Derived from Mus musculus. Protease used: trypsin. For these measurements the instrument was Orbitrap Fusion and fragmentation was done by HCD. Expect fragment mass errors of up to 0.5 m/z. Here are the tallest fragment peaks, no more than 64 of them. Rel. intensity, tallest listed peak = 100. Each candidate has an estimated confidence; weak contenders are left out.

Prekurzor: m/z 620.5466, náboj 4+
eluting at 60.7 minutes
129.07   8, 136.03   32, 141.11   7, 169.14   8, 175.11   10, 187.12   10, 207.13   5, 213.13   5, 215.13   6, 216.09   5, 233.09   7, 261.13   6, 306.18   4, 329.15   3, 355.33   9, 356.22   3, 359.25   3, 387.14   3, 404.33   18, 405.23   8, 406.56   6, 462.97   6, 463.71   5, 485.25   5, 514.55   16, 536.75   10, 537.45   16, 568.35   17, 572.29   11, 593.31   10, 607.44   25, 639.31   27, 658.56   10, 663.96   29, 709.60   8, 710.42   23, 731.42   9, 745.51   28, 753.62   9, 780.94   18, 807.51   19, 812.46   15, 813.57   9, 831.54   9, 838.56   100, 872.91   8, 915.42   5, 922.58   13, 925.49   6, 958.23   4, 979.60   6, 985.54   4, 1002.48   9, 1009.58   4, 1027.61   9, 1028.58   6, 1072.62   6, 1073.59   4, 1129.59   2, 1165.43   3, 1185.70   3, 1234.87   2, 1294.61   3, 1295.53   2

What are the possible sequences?
ADARQEEDSYEIFICHANVIR
Confidence: 99%

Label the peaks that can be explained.
175.11 [y1]; 387.14 [y3]; 572.29 [y5]; 709.60 [y6]; 355.33 [y6 2+]; 812.46 [y7]; 925.49 [y8]; 1072.62 [y9]; 536.75 [y9 2+]; 1185.70 [y10]; 593.31 [y10 2+]; 187.12 [b2]; 915.42 [b8]; 1002.48 [b9]; 1165.43 [b10]; 1294.61 [b11]; 831.54 [y14-H2O 2+]; 169.14 [b2-H2O]; 985.54 [b9-NH3]; 136.03 [immonium Y]; 813.57 [y7 iso1]; 1073.59 [y9 iso1]; 1295.53 [b11 iso1]

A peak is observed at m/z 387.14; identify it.
The peak at m/z 387.14 belongs to y3, i.e. the last 3 residues (VIR), charge 1+.

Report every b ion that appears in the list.
b2, b8, b9, b10 and b11.

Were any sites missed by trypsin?
1, namely after R4.